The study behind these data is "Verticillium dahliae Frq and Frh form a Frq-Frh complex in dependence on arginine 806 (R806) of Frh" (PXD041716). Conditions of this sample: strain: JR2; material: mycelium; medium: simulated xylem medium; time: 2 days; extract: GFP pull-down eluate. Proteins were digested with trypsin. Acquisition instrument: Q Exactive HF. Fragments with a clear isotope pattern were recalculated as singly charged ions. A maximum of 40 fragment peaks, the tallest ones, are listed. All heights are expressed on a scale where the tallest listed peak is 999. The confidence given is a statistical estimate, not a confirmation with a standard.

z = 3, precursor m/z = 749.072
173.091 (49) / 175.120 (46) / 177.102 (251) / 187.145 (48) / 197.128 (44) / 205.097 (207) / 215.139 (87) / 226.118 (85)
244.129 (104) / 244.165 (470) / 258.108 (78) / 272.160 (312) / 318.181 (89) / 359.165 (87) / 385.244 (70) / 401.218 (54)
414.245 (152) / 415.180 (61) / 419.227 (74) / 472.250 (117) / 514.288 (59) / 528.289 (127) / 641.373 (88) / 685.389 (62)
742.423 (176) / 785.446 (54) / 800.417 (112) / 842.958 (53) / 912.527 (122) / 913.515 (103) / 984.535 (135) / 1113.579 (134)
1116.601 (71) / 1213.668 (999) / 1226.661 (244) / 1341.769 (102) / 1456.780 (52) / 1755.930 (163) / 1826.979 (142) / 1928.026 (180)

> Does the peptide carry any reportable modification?
No, nothing to report.

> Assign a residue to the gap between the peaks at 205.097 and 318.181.
Difference 113.084, in line with leucine or isoleucine (L/I) (residue mass 113.084).

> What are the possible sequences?
GFLTAADLDKPGFGLTLNPAAR, 0.99

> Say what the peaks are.
175.120 y1 | 414.245 y4 | 528.289 y5 | 641.373 y6 | 742.423 y7 | 912.527 y9 | 1116.601 y11 | 1213.668 y12 | 1341.769 y13 | 1456.780 y14 | 785.446 y15 2+ | 842.958 y16 2+ | 1755.930 y17 | 1826.979 y18 | 1928.026 y19 | 205.097 b2 | 318.181 b3 | 419.227 b4 | 401.218 b4-H2O | 472.250 b5-H2O | 177.102 a2 | 173.091 int. TA | 187.145 int. LT-CO | 197.128 int. LT-H2O | 215.139 int. LT | 244.129 int. DK | 258.108 int. AAD | 272.160 int. GLT | 385.244 int. GLTL | 415.180 int. ADLD

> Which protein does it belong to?
Mandelate racemase/muconate lactonizing enzyme C-terminal domain-containing protein (VDGE_06701, A0A444RVY2), residues 373 to 394; the same sequence is also encoded elsewhere (other genes: 1).

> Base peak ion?
m/z: 1213.668 | Ion: y12 | Description: the last 12 residues (PGFGLTLNPAAR), charge 1+

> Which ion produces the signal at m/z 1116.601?
The peak at m/z 1116.601 belongs to y11, i.e. the last 11 residues (GFGLTLNPAAR), charge 1+.

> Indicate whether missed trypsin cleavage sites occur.
It has none.